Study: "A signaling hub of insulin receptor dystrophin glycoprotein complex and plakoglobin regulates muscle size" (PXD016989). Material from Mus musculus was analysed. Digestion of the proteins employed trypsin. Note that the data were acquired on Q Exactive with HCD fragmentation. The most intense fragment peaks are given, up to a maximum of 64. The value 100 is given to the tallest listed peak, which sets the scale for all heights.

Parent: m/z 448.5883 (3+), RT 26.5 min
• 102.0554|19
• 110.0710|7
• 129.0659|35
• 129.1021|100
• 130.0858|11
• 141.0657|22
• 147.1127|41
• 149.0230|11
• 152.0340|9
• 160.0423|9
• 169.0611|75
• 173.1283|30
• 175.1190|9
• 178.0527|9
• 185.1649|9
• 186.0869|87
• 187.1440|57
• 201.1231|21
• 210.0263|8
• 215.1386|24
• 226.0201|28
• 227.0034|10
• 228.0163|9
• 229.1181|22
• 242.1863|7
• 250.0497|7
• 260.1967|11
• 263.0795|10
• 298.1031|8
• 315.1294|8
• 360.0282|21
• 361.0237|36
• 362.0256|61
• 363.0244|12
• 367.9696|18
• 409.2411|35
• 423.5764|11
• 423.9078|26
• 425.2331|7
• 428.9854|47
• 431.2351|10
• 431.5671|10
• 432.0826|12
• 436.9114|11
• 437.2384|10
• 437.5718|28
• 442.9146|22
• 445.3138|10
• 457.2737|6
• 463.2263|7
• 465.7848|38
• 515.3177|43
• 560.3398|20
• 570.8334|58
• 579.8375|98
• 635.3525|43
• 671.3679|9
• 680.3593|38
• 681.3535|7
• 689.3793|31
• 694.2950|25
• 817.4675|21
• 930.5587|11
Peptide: GQEVIKEDGKIK (0.99)
Modifications: none
Calculated mass: 1342.7456 Da
Explained intensity: 54%
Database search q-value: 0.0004
Measured neutral mass: 1342.743 Da
Fragment matches:
- 102.0554: imm. E
- 129.1021: y(1)-H2O
- 130.0858: y(1)-NH3
- 147.1127: y(1)
- 169.0611: b(2)-NH3
- 186.0869: b(2)
- 201.1231: int. EV-CO
- 229.1181: int. EV
- 242.1863: y(2)-H2O
- 260.1967: y(2)
- 298.1031: b(3)-NH3
- 315.1294: b(3)
- 409.2411: y(7)(2+)
- 442.9146: parent-NH3(3+)
- 445.3138: y(4)
- 457.2737: y(8)-NH3(2+)
- 465.7848: y(8)(2+)
- 515.3177: y(9)(2+)
- 560.3398: y(5)
- 570.8334: y(10)-H2O(2+)
- 579.8375: y(10)(2+)
- 635.3525: y(11)-NH3(2+)
- 671.3679: y(6)-H2O
- 689.3793: y(6)
- 930.5587: y(8)